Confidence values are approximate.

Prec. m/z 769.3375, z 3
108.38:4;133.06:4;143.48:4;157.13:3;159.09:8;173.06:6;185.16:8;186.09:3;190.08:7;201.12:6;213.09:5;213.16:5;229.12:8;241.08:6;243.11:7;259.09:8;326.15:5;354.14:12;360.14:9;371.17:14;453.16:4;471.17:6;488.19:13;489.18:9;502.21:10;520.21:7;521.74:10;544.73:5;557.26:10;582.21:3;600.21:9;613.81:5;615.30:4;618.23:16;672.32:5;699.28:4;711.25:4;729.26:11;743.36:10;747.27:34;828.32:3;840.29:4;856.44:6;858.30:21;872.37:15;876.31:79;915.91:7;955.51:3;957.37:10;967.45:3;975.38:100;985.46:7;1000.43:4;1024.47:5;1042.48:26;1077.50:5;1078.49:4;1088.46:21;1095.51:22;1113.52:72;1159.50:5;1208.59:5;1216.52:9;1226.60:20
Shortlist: no reliable match
Observed mass: 2304.991 Da

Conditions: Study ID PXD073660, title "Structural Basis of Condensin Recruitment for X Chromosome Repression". Organism: Caenorhabditis elegans. Recorded for this sample: treatment: BS3 cross-linking; dose: 0.5 mM BS3; extract: in-gel trypsin digest of cross-linked bands. Enzyme used for proteolysis: trypsin. Measured on Orbitrap Ascend.